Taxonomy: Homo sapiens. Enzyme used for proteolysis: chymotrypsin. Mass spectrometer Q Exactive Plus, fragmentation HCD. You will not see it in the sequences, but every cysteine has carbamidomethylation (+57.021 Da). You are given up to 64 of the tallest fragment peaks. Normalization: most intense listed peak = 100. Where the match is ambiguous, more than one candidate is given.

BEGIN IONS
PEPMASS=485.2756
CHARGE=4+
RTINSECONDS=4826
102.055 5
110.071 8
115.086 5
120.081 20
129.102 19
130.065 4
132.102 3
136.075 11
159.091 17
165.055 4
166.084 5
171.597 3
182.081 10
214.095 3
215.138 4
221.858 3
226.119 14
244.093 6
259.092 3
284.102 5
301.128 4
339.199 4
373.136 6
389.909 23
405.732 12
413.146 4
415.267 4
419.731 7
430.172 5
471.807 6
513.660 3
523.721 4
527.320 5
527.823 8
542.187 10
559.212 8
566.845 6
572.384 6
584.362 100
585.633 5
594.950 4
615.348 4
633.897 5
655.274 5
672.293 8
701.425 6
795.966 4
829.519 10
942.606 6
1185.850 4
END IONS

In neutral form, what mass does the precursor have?
With 1.00728 as the proton mass, (m/z − 1.00728) × 4 = 1937.073 Da.

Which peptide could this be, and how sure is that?
WNEEIVPQIKEGKRVL, probability 99%

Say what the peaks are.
{"102.055": "E immonium", "132.102": "y1", "159.091": "W immonium", "226.119": "int(PQ)", "244.093": "int(NE)", "259.092": "int(EE)", "284.102": "b2-NH3", "301.128": "b2", "339.199": "int(PQI)", "373.136": "int(NEE)", "389.909": "y10³⁺", "413.146": "b3-NH3", "415.267": "y7²⁺", "430.172": "b3", "471.807": "y8²⁺", "527.320": "y9-NH3²⁺", "542.187": "b4-NH3", "559.212": "b4", "572.384": "y5", "584.362": "y10²⁺", "633.897": "y11²⁺", "655.274": "b5-NH3", "672.293": "b5", "701.425": "y6", "829.519": "y7", "942.606": "y8"}

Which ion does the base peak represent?
That peak, m/z 584.362, is y10²⁺: the last 10 residues (PQIKEGKRVL), charge 2+.

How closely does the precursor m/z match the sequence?
Calculated m/z: 485.2756; error: -0.1 ppm.

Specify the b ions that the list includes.
b2, b3, b4 and b5.

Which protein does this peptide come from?
Probable phosphoglycerate mutase 4 (PGAM4, Q8N0Y7), residues 167 to 182; number of other genes with the same peptide: 1.